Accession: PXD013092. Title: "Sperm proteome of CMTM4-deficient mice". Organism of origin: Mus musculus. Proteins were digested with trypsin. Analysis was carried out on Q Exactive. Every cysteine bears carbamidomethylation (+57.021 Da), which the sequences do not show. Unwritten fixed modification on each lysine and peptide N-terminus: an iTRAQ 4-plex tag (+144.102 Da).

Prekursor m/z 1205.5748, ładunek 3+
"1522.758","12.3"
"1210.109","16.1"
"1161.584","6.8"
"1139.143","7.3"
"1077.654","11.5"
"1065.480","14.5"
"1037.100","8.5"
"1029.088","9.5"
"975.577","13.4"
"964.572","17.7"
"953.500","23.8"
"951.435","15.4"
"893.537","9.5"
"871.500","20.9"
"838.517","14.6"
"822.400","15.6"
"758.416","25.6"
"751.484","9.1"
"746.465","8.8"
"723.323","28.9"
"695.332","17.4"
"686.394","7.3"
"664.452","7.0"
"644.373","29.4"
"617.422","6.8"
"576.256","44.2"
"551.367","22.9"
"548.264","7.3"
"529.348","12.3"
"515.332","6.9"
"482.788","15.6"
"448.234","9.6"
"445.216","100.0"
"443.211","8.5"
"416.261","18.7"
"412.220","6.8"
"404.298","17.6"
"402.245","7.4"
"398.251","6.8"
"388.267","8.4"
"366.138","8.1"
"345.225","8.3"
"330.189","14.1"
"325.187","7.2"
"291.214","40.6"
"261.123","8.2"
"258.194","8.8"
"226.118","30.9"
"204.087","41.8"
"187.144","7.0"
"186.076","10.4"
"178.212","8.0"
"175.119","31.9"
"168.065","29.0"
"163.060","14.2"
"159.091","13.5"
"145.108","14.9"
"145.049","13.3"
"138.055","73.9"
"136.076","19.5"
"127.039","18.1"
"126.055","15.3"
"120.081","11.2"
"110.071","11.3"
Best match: GGADMFVENMPGFPDNIRPSSSGGYWVAAATIR
Posterior probability: 0.90
Mods: only the fixed ones | Chemical formula: C157[13C]3H240N43[15N]O48S2 | Calculated monoisotopic mass: 3613.7204 Da | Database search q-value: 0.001 | From protein: Adipocyte plasma membrane-associated protein (Apmap, Q9D7N9) | Position in protein: 291-323 | Species: Mus musculus | Measured neutral mass: 3613.703 Da
Peak labels: 120.081 Imm-F, 136.076 Imm-Y, 145.108 intact tag, 159.091 Imm-W, 175.119 y(1), 330.189 b(3), 445.216 b(4), 548.264 a(5), 576.256 b(5), 695.332 a(6), 723.323 b(6), 822.400 b(7), 951.435 b(8), 953.500 y(18)(2+), 1065.480 b(9), 1161.584 y(22)(2+), 1210.109 y(23)(2+), 1522.758 y(15)